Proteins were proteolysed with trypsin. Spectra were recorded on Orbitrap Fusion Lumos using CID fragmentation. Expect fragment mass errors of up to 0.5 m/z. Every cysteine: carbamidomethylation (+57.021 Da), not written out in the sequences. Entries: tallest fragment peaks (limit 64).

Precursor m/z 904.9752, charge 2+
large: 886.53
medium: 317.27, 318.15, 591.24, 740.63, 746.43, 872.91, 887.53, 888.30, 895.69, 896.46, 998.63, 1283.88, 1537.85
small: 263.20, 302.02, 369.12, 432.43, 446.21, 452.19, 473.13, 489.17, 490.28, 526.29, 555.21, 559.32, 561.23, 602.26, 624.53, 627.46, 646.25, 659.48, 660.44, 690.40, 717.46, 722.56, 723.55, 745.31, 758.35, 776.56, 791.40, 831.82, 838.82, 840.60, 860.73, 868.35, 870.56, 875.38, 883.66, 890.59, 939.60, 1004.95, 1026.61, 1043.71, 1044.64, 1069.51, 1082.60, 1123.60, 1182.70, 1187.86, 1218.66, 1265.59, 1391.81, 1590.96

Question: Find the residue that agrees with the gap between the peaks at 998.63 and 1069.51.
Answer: The peaks are 70.88 apart, matching alanine (A) with residue mass 71.04.

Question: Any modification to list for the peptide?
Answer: The answer is no.

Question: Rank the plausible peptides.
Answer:
- LSEPVTLAQDSLHVGDK - 99%

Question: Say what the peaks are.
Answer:
b5	526.29
y5	555.21
b6	627.46
b7-H2O	722.56
b7 or y14 2+	740.63
y8	870.56
b9	939.60
y9	998.63
a10	1026.61
y10	1069.51
b11-H2O	1123.60
y11	1182.70
y12	1283.88
b13	1391.81
y15-H2O	1590.96